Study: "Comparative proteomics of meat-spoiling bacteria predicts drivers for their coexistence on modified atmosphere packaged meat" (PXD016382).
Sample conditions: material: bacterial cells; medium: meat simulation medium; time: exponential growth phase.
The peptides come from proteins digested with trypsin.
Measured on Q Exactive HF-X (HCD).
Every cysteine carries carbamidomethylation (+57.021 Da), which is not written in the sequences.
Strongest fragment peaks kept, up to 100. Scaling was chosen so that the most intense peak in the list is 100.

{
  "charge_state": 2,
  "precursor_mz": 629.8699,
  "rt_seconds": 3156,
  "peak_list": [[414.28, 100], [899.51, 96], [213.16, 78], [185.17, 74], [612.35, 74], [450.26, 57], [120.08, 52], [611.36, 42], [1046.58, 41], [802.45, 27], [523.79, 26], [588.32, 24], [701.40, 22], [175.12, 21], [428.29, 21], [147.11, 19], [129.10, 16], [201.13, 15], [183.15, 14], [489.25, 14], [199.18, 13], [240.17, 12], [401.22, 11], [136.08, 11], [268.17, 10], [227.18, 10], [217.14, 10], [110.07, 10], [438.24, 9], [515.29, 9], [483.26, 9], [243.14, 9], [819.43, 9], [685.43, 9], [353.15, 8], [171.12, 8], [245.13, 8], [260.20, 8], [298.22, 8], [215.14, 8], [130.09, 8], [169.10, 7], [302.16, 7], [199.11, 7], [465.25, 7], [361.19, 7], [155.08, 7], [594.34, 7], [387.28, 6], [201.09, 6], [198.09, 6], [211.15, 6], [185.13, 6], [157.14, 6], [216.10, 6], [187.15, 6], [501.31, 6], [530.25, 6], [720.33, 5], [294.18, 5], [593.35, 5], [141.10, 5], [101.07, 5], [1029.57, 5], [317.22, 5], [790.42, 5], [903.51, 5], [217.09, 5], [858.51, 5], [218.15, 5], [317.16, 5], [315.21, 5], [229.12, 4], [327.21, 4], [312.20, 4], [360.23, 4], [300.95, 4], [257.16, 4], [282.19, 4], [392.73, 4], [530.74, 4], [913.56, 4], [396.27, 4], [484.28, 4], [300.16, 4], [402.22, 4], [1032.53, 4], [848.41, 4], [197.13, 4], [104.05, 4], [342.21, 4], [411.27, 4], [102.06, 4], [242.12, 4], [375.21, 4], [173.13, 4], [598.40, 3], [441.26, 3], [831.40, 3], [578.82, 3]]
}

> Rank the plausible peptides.
1. VIFPTLVQGER | 99%

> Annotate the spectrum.
y8 899.51; b2 213.16; a2 185.17; y8(2+) 450.26; imm. F 120.08; y9 1046.58; y7 802.45; y9(2+) 523.79; y5 588.32; y6 701.40; y1 175.12; y4 489.25; int. FP-CO 217.14; int. PT-CO 171.12; int. FP 245.13; int. TL 215.14; int. PT 199.11; y3 361.19; int. TL-CO 187.15; int. PTL-H2O 294.18; imm. Q 101.07; int. PTL 312.20; b3 360.23; y7-H2O(2+) 392.73; int. TL-H2O 197.13; imm. E 102.06; y8-H2O(2+) 441.26

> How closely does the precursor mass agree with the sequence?
Calculation gives m/z 629.8613, hence an error of +13.6 ppm.

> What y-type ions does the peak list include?
y1, y3, y4, y5, y6, y7, y8 and y9.

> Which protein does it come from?
Exodeoxyribonuclease 7 large subunit (xseA, A0AAW9K1D2, Carnobacterium maltaromaticum), residues 167 to 177.